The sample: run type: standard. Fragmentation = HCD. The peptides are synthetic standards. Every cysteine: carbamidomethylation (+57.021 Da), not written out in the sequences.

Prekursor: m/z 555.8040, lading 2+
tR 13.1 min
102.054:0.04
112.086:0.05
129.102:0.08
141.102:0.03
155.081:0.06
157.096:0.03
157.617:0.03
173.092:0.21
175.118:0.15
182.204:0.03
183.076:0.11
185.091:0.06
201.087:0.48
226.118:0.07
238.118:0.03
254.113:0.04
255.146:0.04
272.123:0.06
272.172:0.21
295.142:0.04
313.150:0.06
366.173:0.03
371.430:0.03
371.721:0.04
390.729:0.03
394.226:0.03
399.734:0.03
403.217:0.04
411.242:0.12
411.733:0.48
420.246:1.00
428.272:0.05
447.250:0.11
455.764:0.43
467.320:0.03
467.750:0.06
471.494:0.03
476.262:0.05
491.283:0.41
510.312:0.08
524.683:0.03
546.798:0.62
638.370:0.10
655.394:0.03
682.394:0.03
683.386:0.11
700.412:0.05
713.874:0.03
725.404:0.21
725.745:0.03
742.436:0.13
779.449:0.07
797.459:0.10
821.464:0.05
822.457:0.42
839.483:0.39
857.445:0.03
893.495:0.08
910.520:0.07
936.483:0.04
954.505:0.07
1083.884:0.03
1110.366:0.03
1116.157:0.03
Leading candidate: EAAPSQVRPR
Estimated confidence: confident, 99%
Also possible: none in contention
Mods: none; Chemical formula: C46H79N17O15; Calculated mass: 1109.5942 Da; Error: -0.6 ppm; Explained intensity: 83%; Bonds covered: 8 of 9; Observed mass: 1109.593 Da; Residues the ladder does not order: Q6-V7
Peaks accounted for:
ion	m/z
a1	102.054
imm R-NH3	112.086
internal PS-CO	157.096
a2	173.092
y1	175.118
b2-H2O	183.076
internal PS	185.091
b2	201.087
b3-H2O	254.113
y2-NH3	255.146
b3	272.123
y2	272.172
internal PSQ-H2O	295.142
internal PSQ	313.150
y6(2+)	371.721
y3-NH3	411.242
y7-NH3(2+)	411.733
y7(2+)	420.246
y3	428.272
y8-NH3(2+)	447.250
y8(2+)	455.764
y9(2+)	491.283
y4-NH3	510.312
p-H2O(2+)	546.798
y5-NH3	638.370
y5	655.394
y6-NH3	725.404
y6	742.436
y7-H2O	821.464
y7-NH3	822.457
y7	839.483
y8-NH3	893.495
y8	910.520
b9	936.483